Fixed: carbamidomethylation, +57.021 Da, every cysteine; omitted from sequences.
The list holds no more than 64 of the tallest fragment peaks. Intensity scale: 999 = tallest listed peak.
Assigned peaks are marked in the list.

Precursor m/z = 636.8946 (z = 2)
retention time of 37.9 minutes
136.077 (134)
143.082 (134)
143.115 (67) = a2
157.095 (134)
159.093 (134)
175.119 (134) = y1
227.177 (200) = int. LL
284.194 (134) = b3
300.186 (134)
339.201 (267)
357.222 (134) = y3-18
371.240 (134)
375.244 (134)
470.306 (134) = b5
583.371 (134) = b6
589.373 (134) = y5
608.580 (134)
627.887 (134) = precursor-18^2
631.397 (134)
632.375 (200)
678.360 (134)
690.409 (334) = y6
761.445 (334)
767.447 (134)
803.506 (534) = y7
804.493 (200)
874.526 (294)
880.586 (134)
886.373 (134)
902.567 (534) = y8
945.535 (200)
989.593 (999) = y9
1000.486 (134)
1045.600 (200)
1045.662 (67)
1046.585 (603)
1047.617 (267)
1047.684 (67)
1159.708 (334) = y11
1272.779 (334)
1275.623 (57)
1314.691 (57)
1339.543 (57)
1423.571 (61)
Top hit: IGLSVITTLLSR, highly likely, 90%
Modifications: none; Formula: C57H105N15O17; Calculated mass: 1271.7813 Da; Matched intensity: 43%; Backbone bonds with an ion: 7 of 11; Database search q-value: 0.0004; Neutral mass: 1271.775 Da; Order not shown by the fragments: G2-L3, T8-S11

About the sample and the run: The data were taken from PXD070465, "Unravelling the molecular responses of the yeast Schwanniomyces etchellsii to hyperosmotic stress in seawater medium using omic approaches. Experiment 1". Sample conditions: organism: Schwanniomyces etchellsii; strain: CECT 11406; material: yeast cells. Protease for the digest: trypsin. These spectra were measured on TripleTOF 6600+.